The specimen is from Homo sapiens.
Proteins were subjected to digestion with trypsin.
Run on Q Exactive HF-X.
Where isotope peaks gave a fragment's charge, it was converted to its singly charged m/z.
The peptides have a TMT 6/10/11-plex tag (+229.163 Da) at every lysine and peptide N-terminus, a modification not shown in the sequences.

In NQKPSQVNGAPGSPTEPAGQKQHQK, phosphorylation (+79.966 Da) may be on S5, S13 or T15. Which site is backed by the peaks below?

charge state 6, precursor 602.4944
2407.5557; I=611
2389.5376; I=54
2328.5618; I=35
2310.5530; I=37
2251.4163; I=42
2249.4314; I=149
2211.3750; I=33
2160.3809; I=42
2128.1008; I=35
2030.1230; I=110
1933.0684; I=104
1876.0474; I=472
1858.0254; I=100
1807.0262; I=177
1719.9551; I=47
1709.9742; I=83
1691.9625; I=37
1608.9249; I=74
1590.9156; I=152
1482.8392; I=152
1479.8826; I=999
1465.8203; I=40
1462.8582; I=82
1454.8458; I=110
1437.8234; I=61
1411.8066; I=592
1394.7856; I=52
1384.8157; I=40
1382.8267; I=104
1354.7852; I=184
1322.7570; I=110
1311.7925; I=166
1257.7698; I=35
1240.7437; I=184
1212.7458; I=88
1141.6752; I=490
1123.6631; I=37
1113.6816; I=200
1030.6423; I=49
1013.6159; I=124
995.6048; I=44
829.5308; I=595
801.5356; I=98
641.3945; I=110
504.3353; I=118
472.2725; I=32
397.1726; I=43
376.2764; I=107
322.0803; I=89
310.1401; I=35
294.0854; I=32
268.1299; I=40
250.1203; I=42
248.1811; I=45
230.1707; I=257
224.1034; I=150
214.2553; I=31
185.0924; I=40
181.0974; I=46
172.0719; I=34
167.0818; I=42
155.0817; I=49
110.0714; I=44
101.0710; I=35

Localized to S13: NQKPSQVNGAPGS[Phospho]PTEPAGQKQHQK. Putting the modification on S13 matches y11 at 1709.9742 and y12 at 1807.0262; putting it on T15 does not. The assignment to S13 agrees with b6 at 1141.6752, b8 at 1354.7852 and b9 at 1411.8066, while the assignment to S5 does not.

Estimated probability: 0.98
Assigned peaks: 101.07 -> imm Q, 110.07 -> imm H, 155.08 -> internal-PG, 167.08 -> internal-PS-H2O, 172.07 -> internal-NG, 185.09 -> internal-PS, 230.17 -> whole tag, 322.08 -> internal-PGS[Phospho], 376.28 -> y1, 472.27 -> b2, 504.34 -> y2, 641.39 -> y3, 801.54 -> a3, 829.53 -> b3, 995.60 -> b5-H2O, 1013.62 -> b5, 1113.68 -> a6, 1123.66 -> b6-H2O, 1141.68 -> b6, 1212.75 -> a7, 1240.74 -> b7, 1311.79 -> y7, 1354.79 -> b8, 1382.83 -> y8, 1394.79 -> b9-NH3, 1411.81 -> b9, 1454.85 -> a10, 1462.86 -> y9-NH3, 1465.82 -> b10-NH3, 1479.88 -> y9, 1482.84 -> b10, 1590.92 -> y10-H2O, 1608.92 -> y10, 1691.96 -> y11-H2O, 1709.97 -> y11, 1807.03 -> y12, 1876.05 -> y13-H3PO4, 1933.07 -> y14-H3PO4, 2030.12 -> y15-H3PO4, 2128.10 -> y15